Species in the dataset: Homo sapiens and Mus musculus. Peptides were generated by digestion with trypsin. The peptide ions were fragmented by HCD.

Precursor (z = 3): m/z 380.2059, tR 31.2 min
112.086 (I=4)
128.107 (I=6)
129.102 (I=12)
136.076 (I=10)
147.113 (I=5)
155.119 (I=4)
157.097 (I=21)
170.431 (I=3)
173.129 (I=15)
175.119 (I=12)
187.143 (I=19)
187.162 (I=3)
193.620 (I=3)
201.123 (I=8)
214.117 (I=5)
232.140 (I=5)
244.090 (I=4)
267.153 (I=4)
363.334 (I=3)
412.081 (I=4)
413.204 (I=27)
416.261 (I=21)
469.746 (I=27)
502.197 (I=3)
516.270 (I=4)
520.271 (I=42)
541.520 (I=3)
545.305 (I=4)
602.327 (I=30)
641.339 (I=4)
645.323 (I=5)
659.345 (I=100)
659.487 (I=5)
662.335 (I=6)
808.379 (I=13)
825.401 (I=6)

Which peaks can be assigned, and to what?
mz,ion
175.119,y1
267.153,y4²⁺
662.335,y5
825.401,y6
413.204,y6²⁺
469.746,y7²⁺
520.271,y8²⁺
201.123,b2
516.270,y4-NH3
173.129,a2
112.086,imm. R-NH3
136.076,imm. Y

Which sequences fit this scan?
1) VTIYEAMRR	high

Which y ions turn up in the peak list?
y1, y4, y5, y6, y7 and y8.

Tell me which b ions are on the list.
b2.

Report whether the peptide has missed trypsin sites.
The missed-cleavage count is 1, with no cut after R8.

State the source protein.
Plectin (Plec, Q9QXS1, Mus musculus), residues 3513 to 3521.